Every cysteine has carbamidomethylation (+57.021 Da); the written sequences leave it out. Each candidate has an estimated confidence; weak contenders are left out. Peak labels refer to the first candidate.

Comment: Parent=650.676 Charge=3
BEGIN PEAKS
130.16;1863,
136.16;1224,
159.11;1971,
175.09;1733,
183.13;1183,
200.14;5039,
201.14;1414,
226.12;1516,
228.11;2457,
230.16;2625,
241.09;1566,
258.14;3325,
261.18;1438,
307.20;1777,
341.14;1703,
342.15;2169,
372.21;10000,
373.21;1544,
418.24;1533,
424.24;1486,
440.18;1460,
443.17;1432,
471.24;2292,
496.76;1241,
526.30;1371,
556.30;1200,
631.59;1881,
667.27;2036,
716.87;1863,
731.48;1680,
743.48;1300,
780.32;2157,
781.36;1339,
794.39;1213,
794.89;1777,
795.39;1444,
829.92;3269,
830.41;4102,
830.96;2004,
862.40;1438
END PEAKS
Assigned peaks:
  175.09 y1 +R
  418.24 y3 +SR
  795.39 y6 +DM[Oxidation]D
  862.40 y15²⁺
  228.11 b2 +NI
  200.14 a2
Plausible peptides:
- NIAGVIIVDFIDM[Oxidation]DSRR (highly likely, 90%)
PTMs: oxidation on M13 | Calculated monoisotopic mass: 1949.0040 Da | Share of listed intensity explained: 16% | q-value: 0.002 | Protein match: Ribonuclease, Rne/Rng family (Tery_0483, Q118Y5) | Residues: 330-346 | Taxon: Trichodesmium erythraeum | Observed mass: 1949.006 Da | Residues the ladder does not order: N1-I2, A3-I11, D12-D14, S15-R16

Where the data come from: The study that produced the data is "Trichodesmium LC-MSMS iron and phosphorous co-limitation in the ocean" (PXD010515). The sample under study is from Trichodesmium erythraeum IMS101. Sample details: strain: IMS101. Proteolysis: trypsin. Data acquired on Orbitrap Fusion. Fragment masses are of low resolution, good to about 0.5 m/z.